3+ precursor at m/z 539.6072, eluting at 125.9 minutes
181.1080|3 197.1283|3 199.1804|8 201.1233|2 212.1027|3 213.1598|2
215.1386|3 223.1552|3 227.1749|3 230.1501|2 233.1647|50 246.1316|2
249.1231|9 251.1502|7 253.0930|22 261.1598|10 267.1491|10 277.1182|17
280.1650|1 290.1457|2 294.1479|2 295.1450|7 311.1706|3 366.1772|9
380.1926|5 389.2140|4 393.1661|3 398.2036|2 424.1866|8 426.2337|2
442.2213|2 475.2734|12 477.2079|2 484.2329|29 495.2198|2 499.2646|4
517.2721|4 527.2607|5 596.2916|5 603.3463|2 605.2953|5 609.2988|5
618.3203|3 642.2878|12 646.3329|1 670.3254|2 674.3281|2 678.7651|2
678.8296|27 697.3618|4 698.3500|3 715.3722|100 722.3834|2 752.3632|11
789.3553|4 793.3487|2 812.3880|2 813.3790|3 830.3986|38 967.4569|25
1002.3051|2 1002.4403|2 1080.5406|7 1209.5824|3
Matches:
1. LFFEIHDPTQVDR: high, 99%
Formula: C74H109N19O22
Theoretical neutral mass: 1615.7995 Da
Backbone bonds with an ion: 11 of 12
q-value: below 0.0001
Source protein: Peptide methionine sulfoxide reductase MsrA (msrA, Q8KCX9)
Position in protein: 197-209
Taxon: Chlorobaculum tepidum
Observed mass: 1615.800 Da
Residues whose order the peaks leave open: D12-R13
Peaks accounted for: y2 at 290.1457, y3 at 389.2140, y4 at 517.2721, y5 at 618.3203, y6 at 715.3722, y7 at 830.3986, y8 at 967.4569, y8++ at 484.2329, y9 at 1080.5406, y10 at 1209.5824, y10++ at 605.2953, y11++ at 678.8296, y12++ at 752.3632, b2 at 261.1598, y4-H2O at 499.2646, y6-H2O at 697.3618, y6-NH3 at 698.3500, y7-H2O at 812.3880, y7-NH3 at 813.3790, y10-H2O++ at 596.2916, a2 at 233.1647, internal IH-CO at 223.1552, internal FE-CO at 249.1231, internal IH at 251.1502, internal HD at 253.0930, internal FF-CO at 267.1491, internal FE at 277.1182, internal FF at 295.1450, internal IHD at 366.1772, internal EIH at 380.1926, internal FFE at 424.1866, internal PTQV at 426.2337, internal EIHD at 495.2198, internal FEIH at 527.2607

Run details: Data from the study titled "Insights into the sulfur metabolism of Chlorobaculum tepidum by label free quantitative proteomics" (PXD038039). Taxon: Chlorobaculum tepidum TLS. The sample: material: whole cell lysate; time: 20 hours post incubation. The digesting enzyme was trypsin. Fragmentation was carried out by HCD.